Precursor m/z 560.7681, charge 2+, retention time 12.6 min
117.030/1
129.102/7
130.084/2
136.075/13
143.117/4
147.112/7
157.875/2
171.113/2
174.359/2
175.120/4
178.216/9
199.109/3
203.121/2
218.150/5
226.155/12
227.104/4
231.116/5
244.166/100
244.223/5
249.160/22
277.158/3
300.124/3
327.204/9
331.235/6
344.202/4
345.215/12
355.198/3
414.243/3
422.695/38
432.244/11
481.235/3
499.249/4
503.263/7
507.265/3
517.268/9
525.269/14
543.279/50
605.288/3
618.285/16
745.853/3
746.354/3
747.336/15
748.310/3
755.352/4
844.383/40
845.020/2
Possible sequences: {"YLPEDAQER": 0.95}
Modifications: none
Calculated monoisotopic mass: 1119.5197 Da
Explained intensity: 33%
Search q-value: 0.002
Protein: Ferredoxin--nitrite reductase, chloroplastic (NiR, A0AAT9H848)
Residues: 71-79
Neutral mass: 1119.522 Da
Annotated peaks: y7 (844.383) | y7 2+ (422.695) | a2 (249.160) | b5 (618.285) | y6 (747.336) | immonium Y (136.075) | y4 (503.263) | y1 (175.120) | b2 (277.158)

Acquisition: Sample organism: Pyropia haitanensis. Digestion protease: trypsin. Instrument: Orbitrap Fusion Lumos, HCD.